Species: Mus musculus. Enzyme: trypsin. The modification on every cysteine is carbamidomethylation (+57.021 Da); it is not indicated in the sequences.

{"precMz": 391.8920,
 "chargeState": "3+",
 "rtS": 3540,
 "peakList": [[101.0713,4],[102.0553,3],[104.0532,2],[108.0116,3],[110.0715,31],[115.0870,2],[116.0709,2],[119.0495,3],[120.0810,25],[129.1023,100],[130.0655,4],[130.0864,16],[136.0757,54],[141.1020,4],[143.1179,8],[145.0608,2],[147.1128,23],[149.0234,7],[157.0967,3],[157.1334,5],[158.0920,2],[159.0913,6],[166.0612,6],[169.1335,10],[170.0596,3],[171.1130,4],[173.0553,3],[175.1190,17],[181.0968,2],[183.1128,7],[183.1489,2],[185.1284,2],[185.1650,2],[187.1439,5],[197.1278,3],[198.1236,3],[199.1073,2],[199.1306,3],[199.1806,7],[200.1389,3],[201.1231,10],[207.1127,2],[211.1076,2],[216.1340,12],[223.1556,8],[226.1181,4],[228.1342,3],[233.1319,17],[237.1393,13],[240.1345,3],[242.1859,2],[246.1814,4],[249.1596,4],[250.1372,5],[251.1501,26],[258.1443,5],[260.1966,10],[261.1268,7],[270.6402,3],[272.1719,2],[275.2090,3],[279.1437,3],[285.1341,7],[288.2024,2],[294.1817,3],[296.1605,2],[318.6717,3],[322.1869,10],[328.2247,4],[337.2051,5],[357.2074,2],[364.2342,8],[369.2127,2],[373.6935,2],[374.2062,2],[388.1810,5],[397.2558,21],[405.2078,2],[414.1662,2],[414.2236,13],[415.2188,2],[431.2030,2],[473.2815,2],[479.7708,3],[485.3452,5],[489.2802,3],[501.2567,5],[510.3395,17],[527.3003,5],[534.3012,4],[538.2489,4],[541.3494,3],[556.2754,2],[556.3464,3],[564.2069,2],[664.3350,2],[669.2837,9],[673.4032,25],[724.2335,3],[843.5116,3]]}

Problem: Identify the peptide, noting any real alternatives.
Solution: DKEKYLHLK
Reliability: firm, 99%

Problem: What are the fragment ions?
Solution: immonium E at 102.0553; immonium H at 110.0715; y1-H2O at 129.1023; y1-NH3 at 130.0864; immonium Y at 136.0757; y1 at 147.1128; y3^2 at 199.1306; a2 at 216.1340; b2-H2O at 226.1181; y2-H2O at 242.1859; y2 at 260.1966; y5^2 at 337.2051; int(LHL) at 364.2342; y3 at 397.2558; y4 at 510.3395; int(YLHL) at 527.3003; b5 at 664.3350; y5 at 673.4032

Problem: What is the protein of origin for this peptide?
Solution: EF-hand calcium-binding domain-containing protein 9 (Efcab9, Q9DAM2), residues 195 to 203.

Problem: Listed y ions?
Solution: y1, y2, y3, y4 and y5.